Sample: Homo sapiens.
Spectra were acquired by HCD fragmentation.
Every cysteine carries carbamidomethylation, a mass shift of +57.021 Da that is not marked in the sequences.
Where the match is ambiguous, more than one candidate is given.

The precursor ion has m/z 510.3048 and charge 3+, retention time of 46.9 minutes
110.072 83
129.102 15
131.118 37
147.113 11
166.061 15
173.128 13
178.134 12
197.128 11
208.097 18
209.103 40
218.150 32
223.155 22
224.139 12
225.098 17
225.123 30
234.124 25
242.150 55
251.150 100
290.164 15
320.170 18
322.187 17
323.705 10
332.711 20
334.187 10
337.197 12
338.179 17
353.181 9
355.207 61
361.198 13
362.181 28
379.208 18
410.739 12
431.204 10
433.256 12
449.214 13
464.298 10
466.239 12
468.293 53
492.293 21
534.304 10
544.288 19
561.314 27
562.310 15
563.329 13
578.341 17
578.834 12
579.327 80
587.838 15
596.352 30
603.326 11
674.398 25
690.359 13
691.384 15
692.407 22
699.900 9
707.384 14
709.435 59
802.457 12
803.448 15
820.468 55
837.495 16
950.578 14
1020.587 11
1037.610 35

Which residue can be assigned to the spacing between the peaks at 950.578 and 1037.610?
Subtraction gives 87.032, which matches the residue mass of serine (S) (87.032).

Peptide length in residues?
It has 13 residues.

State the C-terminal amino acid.
Residue: lysine (K).

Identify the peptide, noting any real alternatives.
1. LQLHSIQLQLHAK [99%]

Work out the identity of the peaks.
110.072 = immonium H, 129.102 = y1-H2O, 147.113 = y1, 209.103 = int(HA), 218.150 = y2, 223.155 = int(LH-CO), 224.139 = b2-H2O, 225.098 = int(HS), 225.123 = b2-NH3, 242.150 = b2, 251.150 = int(LH), 290.164 = b5(2+), 322.187 = int(LHA), 337.197 = y3-H2O, 338.179 = y3-NH3, 355.207 = y3, 379.208 = int(QLH), 410.739 = b7(2+), 464.298 = a4, 466.239 = int(QLHS), 468.293 = y4, 492.293 = b4, 561.314 = b5-H2O, 578.834 = y10-H2O(2+), 579.327 = b5, 587.838 = y10(2+), 596.352 = y5, 674.398 = b6-H2O, 692.407 = b6, 699.900 = y12-NH3(2+), 709.435 = y6, 802.457 = b7-H2O, 803.448 = b7-NH3, 820.468 = b7, 837.495 = y7, 950.578 = y8, 1020.587 = y9-NH3, 1037.610 = y9

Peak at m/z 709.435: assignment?
m/z 709.435 is labelled y6, which refers to the last 6 residues (LQLHAK), charge 1+.